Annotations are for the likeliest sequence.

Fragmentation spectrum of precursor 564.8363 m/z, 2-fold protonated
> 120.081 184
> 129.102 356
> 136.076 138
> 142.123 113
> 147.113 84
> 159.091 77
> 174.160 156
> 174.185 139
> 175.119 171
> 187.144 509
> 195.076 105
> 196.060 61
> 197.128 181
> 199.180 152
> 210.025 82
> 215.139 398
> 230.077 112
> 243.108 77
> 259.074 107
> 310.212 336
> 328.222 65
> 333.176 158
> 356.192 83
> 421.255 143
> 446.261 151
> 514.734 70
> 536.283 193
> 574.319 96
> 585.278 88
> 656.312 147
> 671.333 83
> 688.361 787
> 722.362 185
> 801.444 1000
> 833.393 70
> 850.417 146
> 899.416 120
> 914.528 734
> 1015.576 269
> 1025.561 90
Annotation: 129.10 = y1-H2O, 147.11 = y1, 187.14 = a2, 197.13 = b2-H2O, 215.14 = b2, 243.11 = NQ internal, 310.21 = b3-H2O, 328.22 = b3, 333.18 = y3, 356.19 = LNQ internal, 446.26 = y4, 574.32 = y5, 671.33 = y6-NH3, 688.36 = y6, 801.44 = y7, 914.53 = y8, 1015.58 = y9
Best candidate: LTILNQLGEK
Probability correct: 99%
Modifications: none
Error: +2.7 ppm
Explained intensity: 65%
Bond coverage: 8 of 9
Protein match: Alpha-1,2-mannosyltransferase MNN26 (MNN26, Q59R28)
Taxon: Candida albicans
Order not fixed by the main ion series: G8-E9

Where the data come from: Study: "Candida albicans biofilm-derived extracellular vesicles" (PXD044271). The sample was obtained from Candida albicans. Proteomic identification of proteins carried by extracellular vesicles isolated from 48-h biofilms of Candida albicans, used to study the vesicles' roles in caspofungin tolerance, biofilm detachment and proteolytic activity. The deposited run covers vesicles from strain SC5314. Conditions of this sample: strain: SC5314; material: biofilm-derived extracellular vesicles; medium: RPMI 1640 with HEPES; time: 48 h biofilm growth. Proteolysis: trypsin. Data were collected on Q Exactive HF.